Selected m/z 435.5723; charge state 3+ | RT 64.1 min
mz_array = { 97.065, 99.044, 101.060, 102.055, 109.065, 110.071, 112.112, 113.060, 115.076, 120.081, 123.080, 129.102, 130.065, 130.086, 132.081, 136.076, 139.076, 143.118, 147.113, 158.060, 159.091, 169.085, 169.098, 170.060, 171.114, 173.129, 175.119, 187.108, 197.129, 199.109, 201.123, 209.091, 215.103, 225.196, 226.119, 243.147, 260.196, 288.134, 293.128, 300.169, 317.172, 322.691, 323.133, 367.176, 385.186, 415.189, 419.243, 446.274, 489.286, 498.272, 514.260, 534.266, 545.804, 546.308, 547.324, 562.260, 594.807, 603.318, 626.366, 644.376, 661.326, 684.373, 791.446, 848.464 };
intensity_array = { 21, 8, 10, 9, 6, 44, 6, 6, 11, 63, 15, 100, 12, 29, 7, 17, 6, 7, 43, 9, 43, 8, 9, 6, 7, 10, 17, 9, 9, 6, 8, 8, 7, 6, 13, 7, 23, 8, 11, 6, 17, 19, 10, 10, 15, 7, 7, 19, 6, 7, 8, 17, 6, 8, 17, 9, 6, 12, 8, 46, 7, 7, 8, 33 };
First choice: VDNKGFPTWLK, 99%
PTMs: none
Elemental formula: C62H93N15O16
Calculated monoisotopic mass: 1303.6925 Da
Matched intensity: 61%
Neutral mass: 1303.695 Da
Assignments: 147.113 y1 | 260.196 y2 | 446.274 y3 | 547.324 y4 | 644.376 y5 | 322.691 y5^2+ | 791.446 y6 | 848.464 y7 | 545.804 y9^2+ | 603.318 y10^2+ | 215.103 b2 | 514.260 b5 | 661.326 b6 | 129.102 y1-18 | 130.086 y1-17 | 626.366 y5-18 | 594.807 y10-17^2+ | 187.108 a2 | 171.114 int. PT-28 | 199.109 int. PT | 288.134 int. TW | 300.169 int. WL | 367.176 int. PTW-18 | 385.186 int. PTW | 415.189 int. DNKG | 498.272 int. PTWL | 120.081 imm. F | 159.091 imm. W | 546.308 y9^2+ isotope

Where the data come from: Species: Homo sapiens. Conditions of this sample: material: lung tissue; clinical group: adjacent non-malignant lung tissue; method: nanoLC-MS/MS, Q Exactive Plus, data-dependent, label-free. The fragments were produced by HCD.